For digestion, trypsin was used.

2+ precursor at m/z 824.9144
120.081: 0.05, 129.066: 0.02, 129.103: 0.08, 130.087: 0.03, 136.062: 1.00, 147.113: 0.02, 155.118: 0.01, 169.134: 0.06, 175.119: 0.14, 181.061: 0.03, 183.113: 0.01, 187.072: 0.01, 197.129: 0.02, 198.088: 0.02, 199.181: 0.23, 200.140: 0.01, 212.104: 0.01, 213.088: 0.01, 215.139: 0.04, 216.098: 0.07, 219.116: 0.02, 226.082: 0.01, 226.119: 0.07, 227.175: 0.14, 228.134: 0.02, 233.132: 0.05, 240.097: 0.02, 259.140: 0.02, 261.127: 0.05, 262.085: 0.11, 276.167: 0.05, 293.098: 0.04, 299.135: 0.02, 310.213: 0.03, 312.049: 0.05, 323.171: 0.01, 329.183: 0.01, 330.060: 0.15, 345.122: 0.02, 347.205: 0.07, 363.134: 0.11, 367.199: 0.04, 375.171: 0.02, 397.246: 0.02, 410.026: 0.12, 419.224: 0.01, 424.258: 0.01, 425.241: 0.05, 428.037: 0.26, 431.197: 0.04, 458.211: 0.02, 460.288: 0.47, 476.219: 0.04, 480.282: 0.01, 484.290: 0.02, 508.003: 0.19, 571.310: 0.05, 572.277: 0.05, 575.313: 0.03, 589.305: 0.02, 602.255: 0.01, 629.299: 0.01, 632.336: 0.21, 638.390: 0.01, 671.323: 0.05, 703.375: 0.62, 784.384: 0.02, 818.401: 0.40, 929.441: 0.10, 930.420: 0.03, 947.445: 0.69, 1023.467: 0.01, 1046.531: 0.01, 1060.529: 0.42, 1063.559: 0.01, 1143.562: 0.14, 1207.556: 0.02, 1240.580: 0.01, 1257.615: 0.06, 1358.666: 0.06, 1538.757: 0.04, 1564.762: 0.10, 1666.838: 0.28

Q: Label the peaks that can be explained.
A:
- 947.445: y9
- 703.375: y7
- 460.288: y4
- 1060.529: y10
- 818.401: y8
- 199.181: a2
- 632.336: y6
- 175.119: y1
- 227.175: b2
- 1143.562: y11-CH4SO
- 363.134: internal-TNM(ox)
- 262.085: internal-NM(ox)
- 216.098: internal-TN
- 347.205: y3
- 1257.615: y12-CH4SO
- 233.132: internal-M(ox)I-CO
- 572.277: b5-NH3
- 276.167: y2
- 425.241: b4-NH3
- 261.127: internal-M(ox)I
- 215.139: internal-LT
- 476.219: internal-LTNM(ox)
- 930.420: y9-NH3
- 575.313: y5
- 310.213: b3-H2O
- 259.140: y2-NH3
- 198.088: internal-TN-H2O
- 129.066: internal-AG
- 197.129: internal-LT-H2O
- 375.171: internal-NM(ox)I
- 589.305: b5
- 1207.556: y11
- 345.122: internal-TNM(ox)-H2O
- 329.183: internal-LTN
- 424.258: b4-H2O
- 187.072: internal-DA
- 638.390: b6-CH4SO

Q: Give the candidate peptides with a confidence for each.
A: LLTNM(ox)IEDAGDLATR
Match probability: 0.99

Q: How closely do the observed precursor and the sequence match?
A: m/z (calc) = 824.9142; error = +0.3 ppm.